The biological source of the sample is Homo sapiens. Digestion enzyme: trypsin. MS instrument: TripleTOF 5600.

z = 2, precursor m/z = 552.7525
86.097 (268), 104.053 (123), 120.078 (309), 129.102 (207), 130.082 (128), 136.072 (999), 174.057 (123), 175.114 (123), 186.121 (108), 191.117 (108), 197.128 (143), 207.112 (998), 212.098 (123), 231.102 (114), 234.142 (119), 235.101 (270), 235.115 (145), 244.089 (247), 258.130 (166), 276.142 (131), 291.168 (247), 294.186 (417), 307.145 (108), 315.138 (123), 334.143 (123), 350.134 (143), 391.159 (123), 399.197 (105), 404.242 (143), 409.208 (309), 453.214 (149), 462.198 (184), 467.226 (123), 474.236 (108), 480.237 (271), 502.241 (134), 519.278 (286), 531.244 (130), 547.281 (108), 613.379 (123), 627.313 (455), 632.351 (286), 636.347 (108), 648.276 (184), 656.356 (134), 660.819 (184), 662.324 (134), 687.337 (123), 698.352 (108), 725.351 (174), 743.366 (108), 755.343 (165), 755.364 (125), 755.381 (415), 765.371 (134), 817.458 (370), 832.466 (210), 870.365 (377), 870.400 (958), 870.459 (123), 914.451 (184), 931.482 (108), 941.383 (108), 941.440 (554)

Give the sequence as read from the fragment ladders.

At charge 2+, a precursor m/z of 552.7525 gives a neutral mass of 1103.490 Da.

y series (read from the C-terminus; start 19.018, water plus a proton):
y2 294.186: +275.168 = maybe F + K; order not shown
y3 409.208: +115.022 = D
y4 480.237: +71.029 = A
y5 627.313: +147.076 = F
y6 698.352: +71.039 = A
y7 755.364: +57.012 = G
y8 870.400: +115.036 = D
y9 941.440: +71.040 = A
The gap from the last y ion to the whole peptide (MH+) is 163.06, which corresponds to Y

Putting the steps together: YADGAFAD<gap 275.168>. This is not a full sequence.

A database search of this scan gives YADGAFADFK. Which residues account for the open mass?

275.168 Da is FK, whose residues add up to 275.163.
Total: 1103.492 Da calculated, 1103.490 Da from the precursor.

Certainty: almost certain, 99%
What each peak is:
immonium F 120.078
y1-18 129.102
a2 207.112
y2 294.186
b3 350.134
int. DGAF 391.159
y3 409.208
y4 480.237
y5 627.313
y6 698.352
y7 755.364
y8 870.400
y9 941.440